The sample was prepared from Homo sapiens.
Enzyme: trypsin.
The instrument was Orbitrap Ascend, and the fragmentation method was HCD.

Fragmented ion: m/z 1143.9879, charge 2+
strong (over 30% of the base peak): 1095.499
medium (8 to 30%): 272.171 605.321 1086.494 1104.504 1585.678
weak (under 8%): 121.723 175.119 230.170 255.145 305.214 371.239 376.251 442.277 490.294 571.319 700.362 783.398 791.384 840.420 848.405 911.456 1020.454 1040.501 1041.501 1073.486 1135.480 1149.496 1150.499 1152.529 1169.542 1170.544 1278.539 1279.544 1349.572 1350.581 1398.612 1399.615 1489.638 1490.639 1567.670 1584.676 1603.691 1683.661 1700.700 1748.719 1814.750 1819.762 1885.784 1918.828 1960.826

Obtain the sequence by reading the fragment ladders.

The precursor, m/z 1143.9879 with charge state 2+, has neutral mass 2285.961 Da.

Reading the y ions from the C-terminus, with water plus a proton (19.018) as the start:
y1 175.119: +156.101 = R
y2 272.171: +97.052 = P
y3 371.239: +99.068 = V
y4 442.277: +71.038 = A
y5 571.319: +129.042 = E
y6 700.362: +129.043 = E
How far from the last y ion to MH+? 1586.61 = a stretch of undetermined residues

Here is the b series, read from the N-terminus and starting from a proton (1.007):
b1 376.251: +375.244 = A with the terminal +304.21
b2 490.294: +114.043 = N
b3 605.321: +115.027 = D
b? 791.384: +186.063 = a gap, perhaps W, or A + D, or E + G
b? 848.405: +57.021 = G
b? 1020.454: +172.049 = a gap, perhaps D + G
b? 1149.496: +129.042 = E
b? 1278.539: +129.043 = E
b? 1349.572: +71.033 = A

Given the precursor mass, the b ion at 1349.572 and the y ion at 700.362 break bonds that are 238.04 apart: a stretch of undetermined residues

Partial sequence: [TMTpro]-AND[186.063]G[172.049]EEA[238.04]EEAVPR.

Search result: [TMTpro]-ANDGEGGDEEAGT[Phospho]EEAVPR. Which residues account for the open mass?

GE accounts for the 186.063 gap (calc. 186.064).
GD accounts for the 172.049 gap (calc. 172.048).
GT[Phospho] accounts for the 238.04 gap (calc. 238.035).
Calculated mass 2285.961 Da; observed 2285.961 Da.

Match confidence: 99%
Peak assignments: y_1 (175.119); y_2 (272.171); y_3 (371.239); y_4 (442.277); y_5 (571.319); y_6 (700.362); b_1 (376.251); b_2 (490.294); b_3 (605.321); b_5 (791.384); b_6 (848.405); b_8 (1020.454); b_9 (1149.496); b_10 (1278.539); b_11 (1349.572); y_2-NH3 (255.145); y_7-H3PO4 (783.398); y_8-H3PO4 (840.420); y_9-H3PO4 (911.456); y_10-H3PO4 (1040.501); y_11-H3PO4 (1169.542); y_14-H3PO4 (1398.612); y_16-H3PO4 (1584.676); b_13-H3PO4 (1489.638); prec-NH3(2+) (1135.480); intact tag (305.214); y_10-H3PO4+i (1041.501); b_9+i (1150.499); y_11-H3PO4+i (1170.544); b_10+i (1279.544); b_11+i (1350.581); b_13-H3PO4+i (1490.639)